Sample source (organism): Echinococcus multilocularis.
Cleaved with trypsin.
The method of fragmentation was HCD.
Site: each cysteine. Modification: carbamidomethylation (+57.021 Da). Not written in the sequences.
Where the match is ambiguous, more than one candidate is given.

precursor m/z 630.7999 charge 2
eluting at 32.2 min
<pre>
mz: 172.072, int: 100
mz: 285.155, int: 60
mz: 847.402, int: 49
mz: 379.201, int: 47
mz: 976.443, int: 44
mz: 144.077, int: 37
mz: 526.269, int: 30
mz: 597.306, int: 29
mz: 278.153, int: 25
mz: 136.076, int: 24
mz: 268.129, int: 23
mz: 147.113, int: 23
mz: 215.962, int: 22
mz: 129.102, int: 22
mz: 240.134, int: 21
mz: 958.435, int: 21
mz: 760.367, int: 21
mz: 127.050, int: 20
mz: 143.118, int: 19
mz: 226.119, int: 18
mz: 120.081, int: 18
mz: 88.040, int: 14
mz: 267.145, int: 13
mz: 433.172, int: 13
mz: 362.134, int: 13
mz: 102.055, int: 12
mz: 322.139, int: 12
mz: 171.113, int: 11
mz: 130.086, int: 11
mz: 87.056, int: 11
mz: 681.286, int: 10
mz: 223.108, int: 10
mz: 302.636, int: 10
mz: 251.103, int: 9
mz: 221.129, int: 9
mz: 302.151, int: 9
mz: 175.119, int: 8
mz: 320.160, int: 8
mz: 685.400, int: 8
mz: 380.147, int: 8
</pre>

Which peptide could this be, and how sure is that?
NGLESYAFTMK - near certain

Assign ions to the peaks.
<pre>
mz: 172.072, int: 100 b2
mz: 285.155, int: 60 b3
mz: 847.402, int: 49 y7
mz: 379.201, int: 47 y3
mz: 976.443, int: 44 y8
mz: 144.077, int: 37 a2
mz: 526.269, int: 30 y4
mz: 597.306, int: 29 y5
mz: 278.153, int: 25 y2
mz: 136.076, int: 24 imm Y
mz: 268.129, int: 23 b3-NH3
mz: 147.113, int: 23 y1
mz: 215.962, int: 22 unknown
mz: 129.102, int: 22 y1-H2O
mz: 240.134, int: 21 unknown
mz: 958.435, int: 21 y8-H2O
mz: 760.367, int: 21 y6
mz: 127.050, int: 20 unknown
mz: 143.118, int: 19 internal GL-CO
mz: 226.119, int: 18 unknown
mz: 120.081, int: 18 imm F
mz: 88.040, int: 14 unknown
mz: 267.145, int: 13 b3-H2O
mz: 433.172, int: 13 unknown
mz: 362.134, int: 13 internal ESY-H2O
mz: 102.055, int: 12 imm E
mz: 322.139, int: 12 internal SYA
mz: 171.113, int: 11 internal GL
mz: 130.086, int: 11 y1-NH3
mz: 87.056, int: 11 a1
mz: 681.286, int: 10 unknown
mz: 223.108, int: 10 internal SY-CO
mz: 302.636, int: 10 unknown
mz: 251.103, int: 9 internal SY
mz: 221.129, int: 9 unknown
mz: 302.151, int: 9 internal AFT-H2O
mz: 175.119, int: 8 unknown
mz: 320.160, int: 8 internal AFT
mz: 685.400, int: 8 unknown
mz: 380.147, int: 8 internal ESY
</pre>

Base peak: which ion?
m/z 172.072 corresponds to b2, i.e. the first 2 residues (NG), charge 1+.

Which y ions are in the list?
y1, y2, y3, y4, y5, y6, y7 and y8.

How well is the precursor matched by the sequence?
m/z (calc) = 630.8001; error = -0.3 ppm.

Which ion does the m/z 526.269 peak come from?
The signal at m/z 526.269 is annotated y4: the last 4 residues (FTMK), charge 1+.